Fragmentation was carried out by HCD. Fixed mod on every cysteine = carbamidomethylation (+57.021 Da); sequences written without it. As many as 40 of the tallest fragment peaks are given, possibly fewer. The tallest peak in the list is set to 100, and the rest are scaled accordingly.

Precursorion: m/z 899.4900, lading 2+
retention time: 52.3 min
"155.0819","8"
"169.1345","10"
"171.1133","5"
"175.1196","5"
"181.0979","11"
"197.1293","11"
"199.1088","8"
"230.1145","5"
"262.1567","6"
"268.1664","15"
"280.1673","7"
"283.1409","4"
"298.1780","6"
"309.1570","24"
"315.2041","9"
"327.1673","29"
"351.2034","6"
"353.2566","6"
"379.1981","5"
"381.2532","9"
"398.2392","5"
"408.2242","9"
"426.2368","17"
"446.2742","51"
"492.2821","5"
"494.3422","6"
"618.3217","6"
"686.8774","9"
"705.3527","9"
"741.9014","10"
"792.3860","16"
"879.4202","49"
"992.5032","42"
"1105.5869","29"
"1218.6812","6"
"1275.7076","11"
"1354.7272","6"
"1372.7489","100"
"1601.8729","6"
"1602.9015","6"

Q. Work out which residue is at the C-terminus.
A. R, arginine.

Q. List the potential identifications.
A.
1. VPTQPGLLLSSSGDGTLR 0.99

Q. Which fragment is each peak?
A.
1372.7489 y14
446.2742 y4
879.4202 y9
992.5032 y10
1105.5869 y11
327.1673 internal PTQ
309.1570 internal PTQ-H2O
426.2368 b4
792.3860 y8
268.1664 internal PGL
197.1293 b2
1275.7076 y13
181.0979 internal PT-H2O
169.1345 a2
741.9014 y15-H2O 2+
381.2532 internal PGLL
686.8774 y14 2+
705.3527 y7
408.2242 b4-H2O
199.1088 internal PT
155.0819 internal PG
280.1673 b3-H2O
1354.7272 y14-H2O
1218.6812 y12
1601.8729 y16
298.1780 b3
618.3217 y6
398.2392 a4
175.1196 y1
171.1133 internal GL
230.1145 internal TQ
283.1409 internal QPG

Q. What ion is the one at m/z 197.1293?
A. m/z 197.1293 is identified as b2, representing the first 2 residues (VP), charge 1+.

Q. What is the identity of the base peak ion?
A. Ion: y14. m/z: 1372.7489. Corresponds to the last 14 residues (PGLLLSSSGDGTLR), charge 1+.

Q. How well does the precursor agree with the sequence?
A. The calculated value is m/z 899.4889, and the resulting error is +1.2 ppm.

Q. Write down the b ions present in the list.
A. b2, b3 and b4.